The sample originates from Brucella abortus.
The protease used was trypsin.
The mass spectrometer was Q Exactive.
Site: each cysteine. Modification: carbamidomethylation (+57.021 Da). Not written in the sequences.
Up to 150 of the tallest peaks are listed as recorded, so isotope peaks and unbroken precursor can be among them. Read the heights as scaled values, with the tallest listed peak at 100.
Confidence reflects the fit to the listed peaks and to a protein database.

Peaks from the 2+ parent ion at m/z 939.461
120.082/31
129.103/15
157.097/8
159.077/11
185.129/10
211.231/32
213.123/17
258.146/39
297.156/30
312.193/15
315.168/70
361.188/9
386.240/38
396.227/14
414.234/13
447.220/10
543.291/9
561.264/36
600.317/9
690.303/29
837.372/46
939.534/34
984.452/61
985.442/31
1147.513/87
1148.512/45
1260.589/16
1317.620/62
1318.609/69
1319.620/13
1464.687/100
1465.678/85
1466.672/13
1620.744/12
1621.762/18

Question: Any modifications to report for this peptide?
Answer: None to report.

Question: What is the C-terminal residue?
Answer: Lysine [K].

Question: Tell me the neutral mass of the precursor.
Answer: Applying (m/z − 1.00728) × 2 yields 1876.907 Da.

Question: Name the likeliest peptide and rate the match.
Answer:
1. TGVGVFGLYFFENNADK (99%)

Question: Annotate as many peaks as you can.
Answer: 1464.69: y12, 1147.51: y9, 1465.68: y12 iso1, 315.17: b4, 1317.62: y11, 984.45: y8, 837.37: y7, 1148.51: y9 iso1, 258.15: b3, 386.24: a5, 561.26: y5, 120.08: imm F, 297.16: b4-H2O, 690.30: y6, 1260.59: y10, 129.10: y1-H2O, 396.23: b5-H2O, 414.23: b5, 1466.67: y12 iso2, 1620.74: y14, 159.08: b2, 447.22: y4, 543.29: b6-H2O, 600.32: b7-H2O, 361.19: internal GVFG, 157.10: internal GV

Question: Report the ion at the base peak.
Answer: The peak at m/z 1464.687 is the ion y12, which here means the last 12 residues (FGLYFFENNADK), charge 1+.

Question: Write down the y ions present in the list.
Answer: y4, y5, y6, y7, y8, y9, y10, y11, y12 and y14.

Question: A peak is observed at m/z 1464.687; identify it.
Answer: What appears at m/z 1464.687 is y12, namely the last 12 residues (FGLYFFENNADK), charge 1+.